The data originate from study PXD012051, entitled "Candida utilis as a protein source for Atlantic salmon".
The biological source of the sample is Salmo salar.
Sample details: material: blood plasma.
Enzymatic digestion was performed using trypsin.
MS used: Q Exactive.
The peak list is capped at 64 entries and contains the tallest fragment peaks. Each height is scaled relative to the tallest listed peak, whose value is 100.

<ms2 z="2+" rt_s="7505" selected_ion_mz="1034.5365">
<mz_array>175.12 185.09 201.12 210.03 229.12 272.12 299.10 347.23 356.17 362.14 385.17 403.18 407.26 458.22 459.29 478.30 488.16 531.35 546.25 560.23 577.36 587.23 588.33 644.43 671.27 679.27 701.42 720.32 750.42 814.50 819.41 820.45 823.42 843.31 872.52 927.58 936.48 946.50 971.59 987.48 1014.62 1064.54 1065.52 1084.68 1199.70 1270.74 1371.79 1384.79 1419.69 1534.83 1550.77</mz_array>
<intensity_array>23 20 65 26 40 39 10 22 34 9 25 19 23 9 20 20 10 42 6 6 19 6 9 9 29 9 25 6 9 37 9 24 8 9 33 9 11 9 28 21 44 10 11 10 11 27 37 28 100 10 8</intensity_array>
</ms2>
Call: ATTEMYTADLVNNIALSLK
Est. probability: 99%
Not ruled out: none in contention
PTMs: none | Calculated mass: 2067.0558 Da | Explained intensity: 27% | Bond coverage: 11 of 18 | From protein: Apolipoprotein B-100 (apoba, A0A1S3SQ44) | Protein positions: 2792-2810
Fragment annotation: y3 (347.23), TEM internal (362.14), b4-18 (385.17), b4 (403.18), y5 (531.35), y6 (644.43), b6-18 (679.27), y8 (872.52), y9 (971.59), y10 (1084.68), y11 (1199.70), y12 (1270.74), y13 (1371.79), y14 (1534.83)